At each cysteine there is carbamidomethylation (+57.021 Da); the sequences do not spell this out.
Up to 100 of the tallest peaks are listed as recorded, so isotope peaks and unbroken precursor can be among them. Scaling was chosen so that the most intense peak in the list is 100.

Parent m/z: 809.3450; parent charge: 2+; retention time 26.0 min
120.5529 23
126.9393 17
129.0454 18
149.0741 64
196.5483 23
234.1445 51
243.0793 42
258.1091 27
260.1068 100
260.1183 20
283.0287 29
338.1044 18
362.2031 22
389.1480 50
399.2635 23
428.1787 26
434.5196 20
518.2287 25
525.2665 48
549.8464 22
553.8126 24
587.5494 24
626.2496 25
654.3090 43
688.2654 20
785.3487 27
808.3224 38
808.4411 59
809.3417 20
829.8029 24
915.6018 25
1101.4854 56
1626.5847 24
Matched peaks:
ion	m/z
y2 +SK	234.1445
y3 +Q	362.2031
y4 +Y	525.2665
y5 +E	654.3090
y6 +M	785.3487
y9 +STQ	1101.4854
b2 +MQ	260.1068
b3 +E	389.1480
b2-NH3	243.0793
b6-NH3	688.2654
precursor++	809.3417
internal QE	258.1091
Shortlist:
* MQEQSTQMEYQSK (confidence 99%)
Modified residues: none
Chemical formula: C65H104N18O26S2
Protein: ATPase family AAA domain containing 3A (ATAD3A, A0A671TGE2)
Residues: 76-88
Order not shown by the fragments: M1-Q2, S5-Q7, S12-K13

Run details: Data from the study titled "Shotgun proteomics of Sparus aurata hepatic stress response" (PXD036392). The specimen is from Sparus aurata. Peptides were produced with trypsin as the protease. MS used: Q Exactive.